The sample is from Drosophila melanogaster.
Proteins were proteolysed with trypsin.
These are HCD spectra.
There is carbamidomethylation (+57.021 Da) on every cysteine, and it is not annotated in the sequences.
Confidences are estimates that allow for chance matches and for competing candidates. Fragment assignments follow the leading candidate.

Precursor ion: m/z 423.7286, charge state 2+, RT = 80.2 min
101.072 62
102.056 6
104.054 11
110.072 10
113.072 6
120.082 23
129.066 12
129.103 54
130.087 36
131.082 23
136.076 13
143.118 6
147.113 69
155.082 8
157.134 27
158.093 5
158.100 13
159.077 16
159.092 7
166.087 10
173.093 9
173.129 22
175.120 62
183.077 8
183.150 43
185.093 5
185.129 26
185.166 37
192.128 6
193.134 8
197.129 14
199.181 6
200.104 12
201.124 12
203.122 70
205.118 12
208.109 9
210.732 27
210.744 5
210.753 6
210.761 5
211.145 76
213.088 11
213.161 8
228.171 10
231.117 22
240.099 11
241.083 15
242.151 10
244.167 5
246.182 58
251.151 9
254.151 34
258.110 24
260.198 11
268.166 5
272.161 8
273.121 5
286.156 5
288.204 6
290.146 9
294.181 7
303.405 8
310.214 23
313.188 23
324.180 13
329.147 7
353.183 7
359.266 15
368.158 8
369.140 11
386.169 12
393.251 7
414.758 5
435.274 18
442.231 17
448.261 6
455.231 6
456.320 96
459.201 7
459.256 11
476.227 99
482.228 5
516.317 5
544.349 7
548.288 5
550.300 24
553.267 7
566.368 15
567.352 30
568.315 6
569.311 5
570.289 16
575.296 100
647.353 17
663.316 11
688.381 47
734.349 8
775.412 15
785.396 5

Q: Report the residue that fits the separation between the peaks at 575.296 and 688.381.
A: The step is 113.085; leucine or isoleucine (L/I) has residue mass 113.084 and matches it.

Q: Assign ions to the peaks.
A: 131.082 is a2+, 158.093 is y1-NH3+, 159.077 is b2+, 159.092 is imm. W, 175.120 is y1+, 244.167 is a3+, 254.151 is b3-H2O+, 272.161 is b3+, 273.121 is y2-NH3+, 290.146 is y2+, 459.201 is y3-NH3+, 476.227 is y3+, 575.296 is y4+, 688.381 is y5+, 775.412 is y6+

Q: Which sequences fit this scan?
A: ASLVWDR
Conf.: 99%